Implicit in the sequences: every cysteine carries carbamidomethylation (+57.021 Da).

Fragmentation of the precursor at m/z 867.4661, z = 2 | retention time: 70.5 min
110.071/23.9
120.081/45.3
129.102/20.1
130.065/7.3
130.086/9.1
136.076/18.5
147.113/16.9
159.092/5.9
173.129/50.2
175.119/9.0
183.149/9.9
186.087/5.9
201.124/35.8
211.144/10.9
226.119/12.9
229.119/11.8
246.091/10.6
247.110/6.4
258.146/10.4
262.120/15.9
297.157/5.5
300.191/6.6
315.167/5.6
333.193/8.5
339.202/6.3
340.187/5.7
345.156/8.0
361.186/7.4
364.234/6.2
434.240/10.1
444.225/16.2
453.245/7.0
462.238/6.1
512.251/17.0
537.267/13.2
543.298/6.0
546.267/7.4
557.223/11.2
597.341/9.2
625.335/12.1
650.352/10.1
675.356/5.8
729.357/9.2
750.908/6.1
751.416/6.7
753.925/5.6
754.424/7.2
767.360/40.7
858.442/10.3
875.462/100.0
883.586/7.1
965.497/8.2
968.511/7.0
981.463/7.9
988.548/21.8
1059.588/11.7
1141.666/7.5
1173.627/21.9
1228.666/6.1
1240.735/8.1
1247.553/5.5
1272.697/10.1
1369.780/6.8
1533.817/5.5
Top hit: TVGGFVNALPQLNFEK (very high, 99%)
Modified residues: none
Calculated mass: 1732.9148 Da
Precursor mass error: +1.6 ppm
Matched intensity: 62%
Bonds covered: 11 of 15
Species: Dehalobacter restrictus
Termini: one end was not made by the enzyme
Assigned peaks:
875.46 y(7)+
173.13 a(2)+
120.08 immonium F
201.12 b(2)+
1173.63 y(10)+
988.55 y(8)+
129.10 y(1)-H2O+
147.11 y(1)+
444.23 b(5)-H2O+
262.12 int NF
537.27 y(4)+
226.12 int PQ
1059.59 y(9)+
211.14 int LP
258.15 b(3)+
858.44 y(7)-NH3+
1272.70 y(11)+
434.24 a(5)+
650.35 y(5)+
183.15 int LP-CO
729.36 b(8)-NH3+
130.09 y(1)-NH3+
361.19 int FVN
453.25 int PQLN
339.20 int LPQ
462.24 b(5)+
543.30 b(6)-H2O+
186.09 int NA
315.17 b(4)+
1533.82 y(14)+
297.16 b(4)-H2O+

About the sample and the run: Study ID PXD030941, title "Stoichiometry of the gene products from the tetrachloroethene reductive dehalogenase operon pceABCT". The sample is from Dehalobacter restrictus. Enzyme used for proteolysis: trypsin. The spectra come from Orbitrap Exploris 480, and fragmentation was by HCD.